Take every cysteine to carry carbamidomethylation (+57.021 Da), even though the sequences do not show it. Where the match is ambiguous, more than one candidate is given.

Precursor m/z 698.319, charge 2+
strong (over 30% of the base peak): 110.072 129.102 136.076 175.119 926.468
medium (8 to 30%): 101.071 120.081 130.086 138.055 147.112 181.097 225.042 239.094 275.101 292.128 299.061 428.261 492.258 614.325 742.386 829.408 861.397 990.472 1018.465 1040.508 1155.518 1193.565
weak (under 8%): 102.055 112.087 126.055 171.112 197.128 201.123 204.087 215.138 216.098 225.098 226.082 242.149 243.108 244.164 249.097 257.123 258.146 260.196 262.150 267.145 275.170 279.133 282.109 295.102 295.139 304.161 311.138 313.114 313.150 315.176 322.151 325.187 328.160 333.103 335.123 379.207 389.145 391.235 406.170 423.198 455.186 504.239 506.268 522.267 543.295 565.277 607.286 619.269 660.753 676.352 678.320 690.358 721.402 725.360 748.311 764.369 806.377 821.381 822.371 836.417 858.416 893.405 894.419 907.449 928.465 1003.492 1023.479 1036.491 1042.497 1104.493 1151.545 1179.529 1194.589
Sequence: YQNPSQADGLM[Oxidation]R
ID confidence: very strong, 99%
PTMs: oxidation on M11
Calculated mass: 1394.6249 Da
Backbone bonds with an ion: 9 of 11
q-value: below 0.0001
From protein: Putative snare protein ykt6 (G4VBI3)
Position in protein: 130-141
Taxon: Schistosoma mansoni
Neutral mass: 1394.623 Da
Interpreted peaks: 101.071: imm Q; 112.087: imm R-17; 136.076: imm Y; 175.119: y(1); 275.101: b(2)-17; 292.128: b(2); 295.139: int PSQ-18; 313.150: int PSQ; 322.151: y(2); 389.145: b(3)-17; 406.170: b(3); 428.261: y(4)-64; 492.258: y(4); 607.286: y(5); 614.325: y(6)-64; 678.320: y(6); 742.386: y(7)-64; 806.377: y(7); 829.408: y(8)-64; 893.405: y(8); 926.468: y(9)-64; 990.472: y(9); 1040.508: y(10)-64; 1104.493: y(10)

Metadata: The sample under study is from Schistosoma mansoni. The sample: material: male head; time: adult, 45 days after mouse infection; sex: male. Protease: trypsin.